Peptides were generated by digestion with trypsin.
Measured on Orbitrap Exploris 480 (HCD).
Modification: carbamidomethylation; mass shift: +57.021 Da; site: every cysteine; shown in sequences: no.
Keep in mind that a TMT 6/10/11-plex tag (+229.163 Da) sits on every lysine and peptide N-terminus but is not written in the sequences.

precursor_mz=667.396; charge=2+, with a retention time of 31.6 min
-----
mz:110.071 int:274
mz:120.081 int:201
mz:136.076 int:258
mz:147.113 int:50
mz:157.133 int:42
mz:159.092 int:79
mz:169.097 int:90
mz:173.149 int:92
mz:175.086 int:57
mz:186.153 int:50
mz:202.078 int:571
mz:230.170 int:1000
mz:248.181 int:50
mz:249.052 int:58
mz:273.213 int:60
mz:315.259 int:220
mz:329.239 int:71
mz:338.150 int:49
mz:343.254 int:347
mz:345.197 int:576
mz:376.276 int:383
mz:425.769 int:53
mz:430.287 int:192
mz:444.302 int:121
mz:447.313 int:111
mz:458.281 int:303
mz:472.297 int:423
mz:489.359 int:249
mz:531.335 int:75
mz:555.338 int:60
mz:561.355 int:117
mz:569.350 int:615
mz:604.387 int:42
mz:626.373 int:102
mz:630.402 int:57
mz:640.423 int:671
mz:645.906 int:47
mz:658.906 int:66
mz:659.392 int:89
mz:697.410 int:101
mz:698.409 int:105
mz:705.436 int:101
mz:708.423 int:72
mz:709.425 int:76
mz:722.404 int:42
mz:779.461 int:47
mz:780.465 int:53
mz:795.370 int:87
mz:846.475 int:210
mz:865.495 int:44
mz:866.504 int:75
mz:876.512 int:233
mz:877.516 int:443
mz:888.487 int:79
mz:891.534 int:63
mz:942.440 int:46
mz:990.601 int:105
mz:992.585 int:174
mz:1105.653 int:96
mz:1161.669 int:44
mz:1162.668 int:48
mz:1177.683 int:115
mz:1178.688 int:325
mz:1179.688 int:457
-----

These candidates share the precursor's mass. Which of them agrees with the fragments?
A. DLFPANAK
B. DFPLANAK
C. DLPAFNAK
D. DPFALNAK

C (DLPAFNAK). Looking at matched b and y ions, we get 6 for A, 4 for B, 10 for C and 4 for D.

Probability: 99%
What each peak is:
ion	m/z
F immonium	120.081
intact tag	230.170
b1	345.197
y1	376.276
a2	430.287
y2	447.313
b2	458.281
b3	555.338
y3	561.355
b4	626.373
y4	708.423
y5	779.461
y6	876.512